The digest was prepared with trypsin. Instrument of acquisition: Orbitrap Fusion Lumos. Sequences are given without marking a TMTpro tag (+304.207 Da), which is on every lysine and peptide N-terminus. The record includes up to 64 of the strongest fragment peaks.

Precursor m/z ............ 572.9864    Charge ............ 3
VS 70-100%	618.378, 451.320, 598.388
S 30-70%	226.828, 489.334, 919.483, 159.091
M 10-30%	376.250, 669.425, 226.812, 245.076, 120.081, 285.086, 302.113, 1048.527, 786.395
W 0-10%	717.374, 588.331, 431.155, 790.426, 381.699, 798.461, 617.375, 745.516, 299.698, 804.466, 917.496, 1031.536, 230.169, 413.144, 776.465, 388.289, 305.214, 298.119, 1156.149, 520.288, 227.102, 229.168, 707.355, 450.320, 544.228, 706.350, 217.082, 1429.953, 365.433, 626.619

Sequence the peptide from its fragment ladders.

Precursor m/z 572.9864 at 3+ works out to 1715.937 Da neutral mass.

y series (read from the C-terminus; start 19.018, water plus a proton):
y1 451.320: +432.302 = K(+304.21)
y2 598.388: +147.068 = F
y3 669.425: +71.037 = A
y4 798.461: +129.036 = E
From the last y ion to the intact peptide (MH+): 918.48 = a stretch of undetermined residues

b ions read from the N-terminal end; the starting point is a proton (1.007):
b1 376.250: +375.243 = A with the terminal +304.21
b2 489.334: +113.084 = L/I
b3 618.378: +129.044 = E
b5 919.483: +301.105 = a gap that could be D + W
b6 1048.527: +129.044 = E
Taking water and the last b ion from MH+ leaves 650.41 = a stretch of undetermined residues

Putting the steps together: ALE{301.105}EAFK. This is not a full sequence. I and L are not distinguished.

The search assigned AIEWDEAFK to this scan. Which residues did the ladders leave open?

Gap 301.105 -> WD (301.106)
Its calculated mass is 1715.938 Da, and the precursor gives 1715.937.

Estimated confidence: firm
Labelled peaks:
mz,ion
451.320,y_1
598.388,y_2
299.698,y_2(2+)
669.425,y_3
798.461,y_4
376.250,b_1
489.334,b_2
618.378,b_3
919.483,b_5
1048.527,b_6
217.082,internal-DE-CO
245.076,internal-DE
302.113,internal-WD
413.144,internal-EWD-H2O
431.155,internal-EWD
120.081,Imm-F
159.091,Imm-W
305.214,intact tag